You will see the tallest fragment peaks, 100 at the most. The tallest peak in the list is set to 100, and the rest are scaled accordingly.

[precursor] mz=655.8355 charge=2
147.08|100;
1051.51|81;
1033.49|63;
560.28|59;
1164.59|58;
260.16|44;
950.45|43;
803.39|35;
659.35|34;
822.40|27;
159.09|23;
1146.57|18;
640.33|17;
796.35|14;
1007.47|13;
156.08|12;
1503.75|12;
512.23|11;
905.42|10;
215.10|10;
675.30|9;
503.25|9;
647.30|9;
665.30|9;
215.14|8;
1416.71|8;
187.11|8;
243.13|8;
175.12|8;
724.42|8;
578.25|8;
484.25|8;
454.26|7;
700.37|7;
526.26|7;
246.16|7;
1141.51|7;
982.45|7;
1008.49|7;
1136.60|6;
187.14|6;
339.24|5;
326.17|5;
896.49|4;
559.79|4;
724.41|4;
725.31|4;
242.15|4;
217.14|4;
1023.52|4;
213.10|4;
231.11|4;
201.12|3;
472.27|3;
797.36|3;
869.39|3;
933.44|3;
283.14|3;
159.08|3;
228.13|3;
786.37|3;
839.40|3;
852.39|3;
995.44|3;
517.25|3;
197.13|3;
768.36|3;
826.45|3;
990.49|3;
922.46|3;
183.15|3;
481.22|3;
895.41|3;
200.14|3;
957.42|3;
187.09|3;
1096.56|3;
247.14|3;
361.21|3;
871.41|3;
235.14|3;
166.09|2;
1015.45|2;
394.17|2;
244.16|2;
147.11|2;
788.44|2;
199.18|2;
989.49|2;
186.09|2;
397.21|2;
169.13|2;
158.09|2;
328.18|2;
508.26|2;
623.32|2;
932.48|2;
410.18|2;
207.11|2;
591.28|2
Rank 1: KPLDGEYFTLQ
Assignment confidence: very strong, 99%
Other possibilities: -
Modified residues: none | Formula: C61H91N13O19 | Calculated monoisotopic mass: 1309.6554 Da | Explained intensity: 54% | Bond coverage: 7 of 10 | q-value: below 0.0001
Peak annotations: 147.08 y1, 187.14 internal TL-CO, 197.13 internal TL-H2O, 215.14 internal TL, 242.15 y2-H2O, 243.13 y2-NH3, 247.14 b5-H2O²⁺, 260.16 y2, 326.17 internal PLD, 339.24 b3, 361.21 y3, 454.26 b4, 512.23 internal PLDGE, 517.25 b9-H2O²⁺, 526.26 b9²⁺, 640.33 b6, 786.37 b7-NH3, 803.39 b7, 933.44 b8-NH3, 950.45 b8, 1023.52 a9, 1033.49 b9-H2O, 1051.51 b9, 1136.60 a10, 1146.57 b10-H2O, 1164.59 b10

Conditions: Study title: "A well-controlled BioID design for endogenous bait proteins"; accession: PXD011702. In terms of species, the sample is from Homo sapiens. Sample conditions: strain: HCT116; material: cells; treatment: doxorubicin and biotin; dose: doxorubicin 1 µM; biotin 50 µM; time: 24 h; medium: McCoy's 5A with dialyzed FBS; extract: streptavidin enrichment of biotinylated proteins. Enzyme used for proteolysis: trypsin. The instrument in this experiment was Q Exactive. Where isotope peaks gave a fragment's charge, it was converted to its singly charged m/z.